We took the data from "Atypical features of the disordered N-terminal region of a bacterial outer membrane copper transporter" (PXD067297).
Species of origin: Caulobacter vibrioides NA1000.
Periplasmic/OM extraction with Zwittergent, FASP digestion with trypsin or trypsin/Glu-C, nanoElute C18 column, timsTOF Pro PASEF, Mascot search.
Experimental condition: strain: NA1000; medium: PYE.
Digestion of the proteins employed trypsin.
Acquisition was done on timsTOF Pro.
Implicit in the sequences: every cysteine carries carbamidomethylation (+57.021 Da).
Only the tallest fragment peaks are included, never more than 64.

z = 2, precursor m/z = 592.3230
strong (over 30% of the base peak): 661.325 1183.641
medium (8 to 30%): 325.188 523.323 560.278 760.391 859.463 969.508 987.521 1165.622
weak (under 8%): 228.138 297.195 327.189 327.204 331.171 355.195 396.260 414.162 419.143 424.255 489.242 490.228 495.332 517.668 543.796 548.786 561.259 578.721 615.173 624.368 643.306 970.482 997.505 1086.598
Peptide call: PVQVVTAEQGR (prob. 99%)
PTMs: none; Molecular formula: C50H86N16O17; Precursor error: -3.6 ppm; Intensity explained: 91%; Backbone bonds with an ion: 7 of 10; Source protein: TonB-dependent outer membrane receptor (CCNA_01155, A0A0H3C8S1); Species: Caulobacter vibrioides; Cleavage: one end was not made by the enzyme; Order not fixed by the main ion series: E8-R11
Fragment ions: 1183.641 parent+, 661.325 y6+, 987.521 y9+, 760.391 y7+, 859.463 y8+, 325.188 b3+, 560.278 y5+, 969.508 y9-H2O+, 523.323 b5+, 1086.598 y10+, 424.255 b4+, 489.242 y4+, 327.204 internal-VQV, 495.332 a5+, 624.368 b6+, 297.195 a3+, 396.260 a4+, 543.796 y10++, 331.171 y6++